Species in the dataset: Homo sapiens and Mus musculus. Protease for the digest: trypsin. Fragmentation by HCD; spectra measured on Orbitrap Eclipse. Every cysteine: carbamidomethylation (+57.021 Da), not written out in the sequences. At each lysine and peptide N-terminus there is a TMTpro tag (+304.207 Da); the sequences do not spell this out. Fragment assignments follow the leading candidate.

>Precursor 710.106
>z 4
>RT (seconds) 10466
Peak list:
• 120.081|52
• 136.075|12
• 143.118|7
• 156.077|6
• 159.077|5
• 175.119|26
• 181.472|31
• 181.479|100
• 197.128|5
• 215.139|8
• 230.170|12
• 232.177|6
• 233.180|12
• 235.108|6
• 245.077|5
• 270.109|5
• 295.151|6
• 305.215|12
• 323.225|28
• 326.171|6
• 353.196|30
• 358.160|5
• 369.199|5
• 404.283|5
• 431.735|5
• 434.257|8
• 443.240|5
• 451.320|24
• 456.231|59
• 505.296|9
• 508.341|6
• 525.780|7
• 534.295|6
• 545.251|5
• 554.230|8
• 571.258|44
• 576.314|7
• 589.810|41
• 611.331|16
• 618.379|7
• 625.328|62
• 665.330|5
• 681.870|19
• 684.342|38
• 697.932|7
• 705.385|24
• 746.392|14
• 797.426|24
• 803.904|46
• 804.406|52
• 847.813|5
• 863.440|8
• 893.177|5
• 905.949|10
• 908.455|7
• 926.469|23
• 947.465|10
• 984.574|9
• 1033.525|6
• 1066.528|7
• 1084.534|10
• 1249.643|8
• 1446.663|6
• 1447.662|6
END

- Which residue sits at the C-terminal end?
  The residue is arginine (R).

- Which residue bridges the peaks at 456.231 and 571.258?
  The gap comes to 115.027. The residue that fits is aspartate (D), residue mass 115.027.

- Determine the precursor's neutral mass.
  2836.395 Da, i.e. (m/z − 1.00728) × 4.

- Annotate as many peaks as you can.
  175.119 (y1), 369.199 (y3), 456.231 (y4), 571.258 (y5), 684.342 (y6), 797.426 (y7), 926.469 (y8), 1084.534 (y10), 705.385 (b3), 353.196 (b3²⁺), 525.780 (b6²⁺), 589.810 (b7²⁺), 1249.643 (b8), 625.328 (b8²⁺), 681.870 (b9²⁺), 746.392 (b10²⁺), 803.904 (b11²⁺), 905.949 (b13²⁺), 295.151 (y2-NH3), 554.230 (y5-NH3), 908.455 (y8-H2O), 1066.528 (y10-H2O), 443.240 (b5-H2O²⁺), 1033.525 (b6-NH3), 947.465 (b14-H2O²⁺), 159.077 (int(GT)), 245.077 (int(ED)), 358.160 (int(LED)), 120.081 (imm(F)), 305.215 (intact tag), 804.406 (b11²⁺ iso1)

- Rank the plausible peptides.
  REDPTFQALEDFGTELIDSGHR - confident, 99%

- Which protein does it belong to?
  Spectrin alpha chain, erythrocytic 1 (Spta1, P08032, Mus musculus), residues 1338 to 1359.

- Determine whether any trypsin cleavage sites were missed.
  Count: 1. Location: after R1.

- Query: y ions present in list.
  y1, y3, y4, y5, y6, y7, y8 and y10.

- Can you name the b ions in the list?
  b3, b6, b7, b8, b9, b10, b11 and b13.